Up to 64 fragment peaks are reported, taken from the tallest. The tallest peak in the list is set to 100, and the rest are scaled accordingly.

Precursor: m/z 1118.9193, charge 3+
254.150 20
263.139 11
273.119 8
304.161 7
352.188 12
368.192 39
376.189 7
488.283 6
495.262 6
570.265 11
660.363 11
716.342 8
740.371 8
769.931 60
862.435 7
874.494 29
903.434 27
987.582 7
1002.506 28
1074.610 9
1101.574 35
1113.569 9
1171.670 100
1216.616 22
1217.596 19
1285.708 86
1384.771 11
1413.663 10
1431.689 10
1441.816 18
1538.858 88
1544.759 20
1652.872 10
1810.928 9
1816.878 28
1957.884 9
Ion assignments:
- y11, 1171.670
- y15, 1538.858
- y12, 1285.708
- y15++, 769.931
- internal NPGV, 368.192
- b10, 1101.574
- y8, 874.494
- b9, 1002.506
- b18, 1816.878
- b8, 903.434
- b11, 1216.616
- b15, 1544.759
- internal PGV, 254.150
- y14, 1441.816
- y13, 1384.771
- b5, 570.265
- y6, 660.363
- internal YV, 263.139
- y16, 1652.872
- b14, 1431.689
- b14-H2O, 1413.663
- y10, 1074.610
- b14++, 716.342
- b7, 740.371
- internal SAN, 273.119
- y9, 987.582
- b3, 304.161
- y4, 488.283
ID: VFGHEGLYVVDGSAISANPGVNPSLTITALAER
ID confidence: very high
Elemental formula: C149H236N40O48; Error: +3.1 ppm; Intensity explained: 90%; Backbone bonds with an ion: 20 of 32; Protein match: Cholesterol oxidase (MXAN_5165, Q1D205); Organism: Myxococcus xanthus; Observed mass: 3353.736 Da

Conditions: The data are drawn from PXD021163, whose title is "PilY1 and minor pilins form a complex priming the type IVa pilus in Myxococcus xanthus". Sample source (organism): Myxococcus xanthus DK 1622. Sample details: strain: DK1622 derivative. Proteolytic enzyme: trypsin. The instrument used was Q Exactive.